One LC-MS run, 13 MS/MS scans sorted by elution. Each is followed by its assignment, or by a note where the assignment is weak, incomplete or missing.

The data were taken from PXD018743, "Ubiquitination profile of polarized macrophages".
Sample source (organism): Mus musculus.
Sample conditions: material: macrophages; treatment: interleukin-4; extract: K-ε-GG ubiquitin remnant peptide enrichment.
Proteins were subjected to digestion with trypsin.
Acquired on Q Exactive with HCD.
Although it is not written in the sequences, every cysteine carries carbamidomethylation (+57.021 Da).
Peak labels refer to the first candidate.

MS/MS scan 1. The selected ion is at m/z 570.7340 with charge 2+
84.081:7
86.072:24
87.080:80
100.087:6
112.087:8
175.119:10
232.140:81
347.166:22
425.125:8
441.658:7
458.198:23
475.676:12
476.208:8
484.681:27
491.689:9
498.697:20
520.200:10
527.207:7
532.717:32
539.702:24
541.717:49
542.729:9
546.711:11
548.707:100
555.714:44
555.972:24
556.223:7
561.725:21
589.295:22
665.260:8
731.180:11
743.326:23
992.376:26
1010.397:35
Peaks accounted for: no assignments
Likeliest peptide: no confident match

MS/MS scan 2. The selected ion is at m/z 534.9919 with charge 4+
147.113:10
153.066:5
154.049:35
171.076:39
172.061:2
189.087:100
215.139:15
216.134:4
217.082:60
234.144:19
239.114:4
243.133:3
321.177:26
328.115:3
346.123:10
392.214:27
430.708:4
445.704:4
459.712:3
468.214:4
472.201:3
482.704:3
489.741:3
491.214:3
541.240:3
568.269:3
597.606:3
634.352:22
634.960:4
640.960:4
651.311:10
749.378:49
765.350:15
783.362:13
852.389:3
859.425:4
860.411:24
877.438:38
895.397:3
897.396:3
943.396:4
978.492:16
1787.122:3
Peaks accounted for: no assignments
Likeliest peptide: not identified

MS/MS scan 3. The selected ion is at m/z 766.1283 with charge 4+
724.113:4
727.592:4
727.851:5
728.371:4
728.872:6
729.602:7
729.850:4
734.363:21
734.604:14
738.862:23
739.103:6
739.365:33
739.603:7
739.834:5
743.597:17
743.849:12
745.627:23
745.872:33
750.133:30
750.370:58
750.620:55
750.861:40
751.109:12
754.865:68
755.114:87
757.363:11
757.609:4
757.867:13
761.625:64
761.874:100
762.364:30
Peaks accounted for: no assignments
Likeliest peptide: not identified

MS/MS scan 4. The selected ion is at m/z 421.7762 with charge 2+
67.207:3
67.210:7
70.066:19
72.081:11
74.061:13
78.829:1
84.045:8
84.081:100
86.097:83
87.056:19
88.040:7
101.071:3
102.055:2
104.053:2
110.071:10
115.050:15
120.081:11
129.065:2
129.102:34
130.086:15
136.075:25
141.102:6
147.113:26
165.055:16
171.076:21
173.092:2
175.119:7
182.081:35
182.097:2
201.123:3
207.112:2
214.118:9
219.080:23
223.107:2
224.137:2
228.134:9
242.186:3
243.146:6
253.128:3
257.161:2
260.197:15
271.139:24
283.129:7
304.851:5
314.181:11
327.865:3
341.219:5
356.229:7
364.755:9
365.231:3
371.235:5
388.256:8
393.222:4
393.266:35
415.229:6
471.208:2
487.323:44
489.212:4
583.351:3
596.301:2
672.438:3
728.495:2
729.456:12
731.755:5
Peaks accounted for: y1 147.113 | y2 260.197 | y3 388.256 | y4 487.323 | b2 257.161 | b3 356.229 | b5 583.351 | y1-H2O 129.102 | y1-NH3 130.086 | y2-H2O 242.186 | internal VQL 341.219 | immonium V 72.081 | immonium Q-NH3 84.045 | immonium K-NH3 84.081 | immonium L/I 86.097 | immonium Q 101.071
Likeliest peptide: KQVVQLK
Confidence: about even

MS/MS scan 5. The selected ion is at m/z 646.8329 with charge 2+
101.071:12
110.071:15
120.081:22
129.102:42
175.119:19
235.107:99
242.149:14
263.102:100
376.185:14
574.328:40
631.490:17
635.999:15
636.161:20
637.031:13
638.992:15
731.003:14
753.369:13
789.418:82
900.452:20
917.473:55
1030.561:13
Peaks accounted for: y4 574.328 | y6 789.418 | y7 917.473 | y8 1030.561 | b2 263.102 | b3 376.185 | y1-H2O 129.102 | y7-NH3 900.452 | a2 235.107 | internal LQ 242.149 | immonium Q 101.071 | immonium F 120.081
Likeliest peptide: DFLQSQGK(gg)QK
Confidence: highly likely
Order not shown by the fragments: D1-F2, S5-Q6, G7-K10

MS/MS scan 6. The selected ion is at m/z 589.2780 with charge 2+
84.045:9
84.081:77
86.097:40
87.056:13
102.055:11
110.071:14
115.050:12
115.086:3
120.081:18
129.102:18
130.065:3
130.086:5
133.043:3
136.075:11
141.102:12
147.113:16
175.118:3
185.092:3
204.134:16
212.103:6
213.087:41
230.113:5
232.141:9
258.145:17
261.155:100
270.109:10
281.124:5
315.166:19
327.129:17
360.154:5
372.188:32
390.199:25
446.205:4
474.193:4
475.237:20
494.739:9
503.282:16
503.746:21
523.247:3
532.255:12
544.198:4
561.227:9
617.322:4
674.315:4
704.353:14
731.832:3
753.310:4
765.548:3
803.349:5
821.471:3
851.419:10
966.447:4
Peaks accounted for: y1 147.113 | y6 851.419 | y7 966.447 | y8++ 532.255 | b2 212.103 | b3 327.129 | y1-H2O 129.102 | y1-NH3 130.086 | y8-H2O++ 523.247 | a1 87.056 | immonium E-H2O 84.045 | immonium K-NH3 84.081 | immonium E 102.055 | immonium F 120.081
Likeliest peptide: NPDEGEK(gg)FK
Confidence: about even

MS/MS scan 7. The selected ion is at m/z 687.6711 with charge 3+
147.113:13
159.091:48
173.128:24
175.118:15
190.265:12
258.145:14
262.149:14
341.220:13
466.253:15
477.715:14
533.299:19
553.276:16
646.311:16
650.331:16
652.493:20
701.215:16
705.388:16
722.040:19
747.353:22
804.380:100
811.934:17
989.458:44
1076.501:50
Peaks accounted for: y1 147.113 | y5 646.311 | y6 747.353 | y7 804.380 | y9 989.458 | y10 1076.501 | y2-H2O 258.145 | immonium W 159.091
Likeliest peptide: EK(gg)NLWSLSGQGTNQQEK
Confidence: highly likely
Order not shown by the fragments: E1-L7, G9-Q10, N13-E16

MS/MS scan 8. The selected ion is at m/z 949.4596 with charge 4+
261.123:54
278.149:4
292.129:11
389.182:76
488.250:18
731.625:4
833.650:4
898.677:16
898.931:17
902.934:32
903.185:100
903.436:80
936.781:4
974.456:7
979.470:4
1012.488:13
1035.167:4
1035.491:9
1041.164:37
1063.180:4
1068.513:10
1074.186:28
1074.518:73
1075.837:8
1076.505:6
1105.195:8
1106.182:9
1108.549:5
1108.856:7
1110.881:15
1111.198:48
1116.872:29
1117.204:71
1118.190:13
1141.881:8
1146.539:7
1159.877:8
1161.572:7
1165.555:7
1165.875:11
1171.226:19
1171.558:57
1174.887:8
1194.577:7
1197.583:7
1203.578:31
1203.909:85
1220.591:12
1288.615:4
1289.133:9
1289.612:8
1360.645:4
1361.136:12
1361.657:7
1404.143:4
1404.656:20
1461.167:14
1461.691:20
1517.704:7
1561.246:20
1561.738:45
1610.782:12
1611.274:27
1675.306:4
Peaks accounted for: no assignments
Likeliest peptide: no peptide assigned

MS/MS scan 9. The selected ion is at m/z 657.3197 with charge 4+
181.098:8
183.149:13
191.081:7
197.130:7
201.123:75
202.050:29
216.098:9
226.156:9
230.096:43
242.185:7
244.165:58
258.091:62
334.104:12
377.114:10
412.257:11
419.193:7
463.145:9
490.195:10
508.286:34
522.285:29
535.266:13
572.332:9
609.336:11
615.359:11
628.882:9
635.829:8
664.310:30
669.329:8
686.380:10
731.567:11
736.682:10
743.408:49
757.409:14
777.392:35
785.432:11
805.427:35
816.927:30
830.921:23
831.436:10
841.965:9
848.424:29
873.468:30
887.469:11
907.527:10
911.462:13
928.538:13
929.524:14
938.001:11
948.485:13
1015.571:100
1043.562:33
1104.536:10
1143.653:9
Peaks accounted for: no assignments
Likeliest peptide: none found

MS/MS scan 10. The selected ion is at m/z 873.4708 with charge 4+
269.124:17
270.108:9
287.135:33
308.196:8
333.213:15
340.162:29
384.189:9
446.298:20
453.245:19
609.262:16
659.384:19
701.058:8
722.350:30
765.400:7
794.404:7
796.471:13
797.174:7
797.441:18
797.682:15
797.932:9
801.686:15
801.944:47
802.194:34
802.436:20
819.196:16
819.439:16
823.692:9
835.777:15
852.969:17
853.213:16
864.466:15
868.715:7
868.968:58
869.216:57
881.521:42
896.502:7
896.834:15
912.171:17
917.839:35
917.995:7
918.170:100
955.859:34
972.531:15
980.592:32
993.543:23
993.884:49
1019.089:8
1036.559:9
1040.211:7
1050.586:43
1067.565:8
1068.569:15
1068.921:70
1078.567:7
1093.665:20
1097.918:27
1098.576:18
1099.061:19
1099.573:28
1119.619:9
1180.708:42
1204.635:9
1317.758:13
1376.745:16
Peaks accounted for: no assignments
Likeliest peptide: unassigned
Part of the spectrum fits: QASPQNLGSSGLLHPQM(ox)SPLLHSLVGQHILSVK [z=4] - b3 287.135 | y3 333.213 | b4 384.189 | y4 446.298 | y8 881.521 | y9 980.592 | y11 1180.708 | y12 1317.758

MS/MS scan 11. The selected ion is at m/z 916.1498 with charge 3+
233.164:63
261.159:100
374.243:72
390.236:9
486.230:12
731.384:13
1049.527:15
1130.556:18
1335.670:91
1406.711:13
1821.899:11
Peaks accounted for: y11 1335.670 | y12 1406.711 | y19++ 1130.556 | b2 261.159 | b3 374.243 | a2 233.164 | internal LIY 390.236
Likeliest peptide: LFLIYYISAQQAPSEVDLEQYKK
Confidence: about even

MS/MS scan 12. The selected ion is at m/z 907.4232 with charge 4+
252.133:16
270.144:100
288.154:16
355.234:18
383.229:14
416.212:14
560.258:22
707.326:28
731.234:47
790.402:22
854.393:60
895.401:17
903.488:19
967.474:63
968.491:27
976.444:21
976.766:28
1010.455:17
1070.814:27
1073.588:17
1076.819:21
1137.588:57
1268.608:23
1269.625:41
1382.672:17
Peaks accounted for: y4 560.258 | y5 707.326 | y6 854.393 | y7 967.474 | y9 1137.588 | y10 1268.608 | b3 288.154 | y9-CH4SO 1073.588 | b3-H2O 270.144 | b4-H2O 383.229 | internal SSIQ 416.212
Likeliest peptide: ISSIQATTAAGSGHPTSCCSAAEIMAVLFFHTM(ox)R
Confidence: about even

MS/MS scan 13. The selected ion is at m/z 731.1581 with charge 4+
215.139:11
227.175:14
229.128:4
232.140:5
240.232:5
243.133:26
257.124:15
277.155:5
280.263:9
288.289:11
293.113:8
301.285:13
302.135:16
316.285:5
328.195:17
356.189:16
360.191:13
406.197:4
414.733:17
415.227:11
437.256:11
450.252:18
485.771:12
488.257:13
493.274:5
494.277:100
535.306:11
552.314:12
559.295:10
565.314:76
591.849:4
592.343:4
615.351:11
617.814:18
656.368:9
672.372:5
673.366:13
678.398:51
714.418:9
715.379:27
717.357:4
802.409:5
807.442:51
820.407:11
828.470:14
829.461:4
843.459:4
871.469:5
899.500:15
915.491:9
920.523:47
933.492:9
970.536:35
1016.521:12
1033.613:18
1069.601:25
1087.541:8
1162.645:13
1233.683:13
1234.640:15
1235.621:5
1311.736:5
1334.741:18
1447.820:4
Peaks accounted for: no assignments
Likeliest peptide: no peptide assigned
Part of the spectrum fits: VGAGAPVYLAAVLEYLTAEILELAGNAAR [z=4] - y5 488.257 | b7 552.314 | y6 559.295 | b8 715.379 | b10 899.500 | b11 970.536 | b12 1069.601 | b14 1311.736